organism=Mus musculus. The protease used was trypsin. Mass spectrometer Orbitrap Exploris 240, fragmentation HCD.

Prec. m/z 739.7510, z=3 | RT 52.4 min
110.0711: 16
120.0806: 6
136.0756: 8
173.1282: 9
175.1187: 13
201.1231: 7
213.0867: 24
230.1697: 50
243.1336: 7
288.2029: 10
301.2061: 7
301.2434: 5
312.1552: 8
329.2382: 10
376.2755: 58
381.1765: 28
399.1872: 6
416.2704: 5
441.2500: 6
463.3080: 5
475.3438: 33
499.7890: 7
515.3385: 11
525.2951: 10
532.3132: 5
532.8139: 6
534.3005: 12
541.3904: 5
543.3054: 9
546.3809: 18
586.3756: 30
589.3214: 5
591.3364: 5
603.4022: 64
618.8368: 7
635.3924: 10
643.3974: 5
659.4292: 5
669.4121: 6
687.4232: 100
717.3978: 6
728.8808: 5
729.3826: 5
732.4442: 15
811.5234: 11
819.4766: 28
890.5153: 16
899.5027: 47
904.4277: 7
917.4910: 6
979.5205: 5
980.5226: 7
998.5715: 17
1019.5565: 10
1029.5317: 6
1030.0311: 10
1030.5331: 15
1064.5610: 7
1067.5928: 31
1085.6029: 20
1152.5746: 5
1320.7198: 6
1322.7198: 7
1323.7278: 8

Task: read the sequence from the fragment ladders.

Precursor neutral mass is 2216.231 Da (m/z 739.7510, charge state 3+).

y-ion ladder, read starting at the C-terminus, from H2O plus a proton (19.018):
y1 376.2755: +357.2577 = K(+229.16)
y2 475.3438: +99.0683 = V
y3 546.3809: +71.0371 = A
y4 603.4022: +57.0213 = G
y5 732.4442: +129.0420 = E
y6 819.4766: +87.0324 = S
y7 890.5153: +71.0387 = A
y8 1019.5565: +129.0412 = E
End of the y ladder to MH+: 1197.68 = an unassigned stretch

b ions read from the N-terminal end; the starting point is a proton (1.007):
b1 329.2382: +328.2309 = V with the terminal +229.16
b2 416.2704: +87.0322 = S
b3 515.3385: +99.0681 = V
b4 586.3756: +71.0371 = A
b5 687.4232: +101.0476 = T
b7 899.5027: +212.0795 = a gap, perhaps D + P
b8 998.5715: +99.0688 = V
b9 1085.6029: +87.0314 = S

Across the two ladders, b 1085.6029 to the complement of y 1019.5565: 113.09 = L/I

Putting the steps together: [+229.1629]-VSVAT[gap 212.0795]VSLEASEGAVK[+229.1629]. This is not a full sequence. Any L could be I.

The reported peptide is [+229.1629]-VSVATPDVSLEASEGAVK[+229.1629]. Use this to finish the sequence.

212.0795 Da is PD, whose residues add up to 212.080.
Whole peptide: calculated 2216.231 Da, measured 2216.231.

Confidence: confident, 99%
Marked peaks: [(687.4232, "b(5)"), (603.4022, "y(4)"), (376.2755, "y(1)"), (230.1697, "cleaved tag"), (899.5027, "b(7)"), (475.3438, "y(2)"), (1067.5928, "b(9)-H2O"), (586.3756, "b(4)"), (819.4766, "y(6)"), (213.0867, "int(PD)"), (1085.6029, "b(9)"), (546.3809, "y(3)"), (998.5715, "b(8)"), (890.5153, "y(7)"), (732.4442, "y(5)"), (515.3385, "b(3)"), (329.2382, "b(1)"), (1019.5565, "y(8)"), (173.1282, "int(SL-CO)"), (312.1552, "int(PDV)"), (201.1231, "int(SL)"), (243.1336, "int(LE)"), (399.1872, "int(PDVS)"), (669.4121, "b(5)-H2O"), (659.4292, "a(5)"), (301.2434, "a(1)"), (416.2704, "b(2)")]